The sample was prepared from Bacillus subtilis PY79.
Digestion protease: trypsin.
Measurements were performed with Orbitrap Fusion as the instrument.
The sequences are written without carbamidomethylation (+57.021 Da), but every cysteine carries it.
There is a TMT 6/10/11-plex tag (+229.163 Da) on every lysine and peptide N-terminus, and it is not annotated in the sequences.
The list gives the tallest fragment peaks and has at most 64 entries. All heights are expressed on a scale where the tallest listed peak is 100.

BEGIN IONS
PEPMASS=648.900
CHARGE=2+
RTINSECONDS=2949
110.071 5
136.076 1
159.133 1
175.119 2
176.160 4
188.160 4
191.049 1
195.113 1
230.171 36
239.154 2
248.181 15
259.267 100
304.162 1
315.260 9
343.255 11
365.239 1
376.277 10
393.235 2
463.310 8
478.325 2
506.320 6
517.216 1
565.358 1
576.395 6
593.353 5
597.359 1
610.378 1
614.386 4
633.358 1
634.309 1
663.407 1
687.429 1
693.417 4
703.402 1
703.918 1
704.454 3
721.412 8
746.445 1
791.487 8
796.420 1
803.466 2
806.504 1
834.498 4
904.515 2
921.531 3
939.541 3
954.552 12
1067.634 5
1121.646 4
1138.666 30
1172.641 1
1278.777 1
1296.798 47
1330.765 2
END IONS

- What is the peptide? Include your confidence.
  1) LYSQLSK (confident)

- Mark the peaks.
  {"136.076": "Y immonium", "230.171": "cleaved tag", "315.260": "a(1)", "343.255": "b(1)", "376.277": "y(1)", "463.310": "y(2)", "478.325": "a(2)", "506.320": "b(2)", "565.358": "a(3)", "576.395": "y(3)", "593.353": "b(3)", "687.429": "y(4)-NH3", "693.417": "a(4)", "703.402": "b(4)-H2O", "704.454": "y(4)", "721.412": "b(4)", "791.487": "y(5)", "806.504": "a(5)", "834.498": "b(5)", "921.531": "b(6)", "954.552": "y(6)", "1296.798": "precursor"}

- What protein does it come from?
  Uncharacterized protein YqfQ (yqfQ, P54474), residues 153 to 159.

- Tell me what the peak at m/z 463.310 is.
  The signal at m/z 463.310 corresponds to y(2), namely the last 2 residues (SK), charge 1+.